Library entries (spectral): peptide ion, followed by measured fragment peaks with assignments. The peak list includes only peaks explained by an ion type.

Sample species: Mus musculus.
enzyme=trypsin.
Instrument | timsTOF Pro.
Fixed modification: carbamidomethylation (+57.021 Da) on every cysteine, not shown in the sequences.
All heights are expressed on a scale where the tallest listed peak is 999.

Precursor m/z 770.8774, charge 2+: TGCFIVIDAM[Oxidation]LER
319.109/221 <b3>
421.193/54 <internal CFI>
438.184/110 <a4>
448.163/65 <b4-H2O>
466.177/381 <b4>
551.263/319 <a5>
561.242/75 <b5-H2O>
564.275/51 <y4>
571.318/83 <y5-CH4SO>
579.259/428 <b5>
635.317/141 <y5>
678.324/365 <b6>
686.350/170 <y6-CH4SO>
750.347/559 <y6>
761.860/92 <prec-H2O(2+)>
791.408/152 <b7>
799.433/87 <y7-CH4SO>
863.429/961 <y7>
898.504/144 <y8-CH4SO>
962.497/999 <y8>
1075.584/369 <y9>
1222.652/76 <y10>
Match confidence: confident

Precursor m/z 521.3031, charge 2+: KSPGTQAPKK
372.261/58 <y3>
384.191/18 <internal PGTQ>
404.738/28 <y8-H2O(2+)>
443.300/41 <y4>
455.226/53 <internal PGTQA>
512.303/18 <prec-H2O(2+)>
571.358/14 <y5>
670.351/61 <b7>
672.401/33 <y6>
711.407/21 <y7-H2O>
729.425/155 <y7>
767.403/33 <b8>
808.459/42 <y8-H2O>
826.479/999 <y8>
895.499/123 <b9>
913.512/449 <y9>
1041.606/808 <prec>
Match confidence: confident

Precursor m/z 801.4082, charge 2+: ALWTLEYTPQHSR
454.244/304 <b4-H2O>
472.258/165 <b4>
527.268/70 <y4>
567.326/249 <b5-H2O>
585.335/76 <b5>
624.321/999 <y5>
696.375/102 <b6-H2O>
700.340/114 <y11-H2O(2+)>
709.346/424 <y11(2+)>
725.368/421 <y6>
792.397/108 <prec-H2O(2+)>
888.432/133 <y7>
978.504/89 <b8>
1017.478/410 <y8>
1130.554/380 <y9>
1231.613/338 <y10>
Match confidence: confident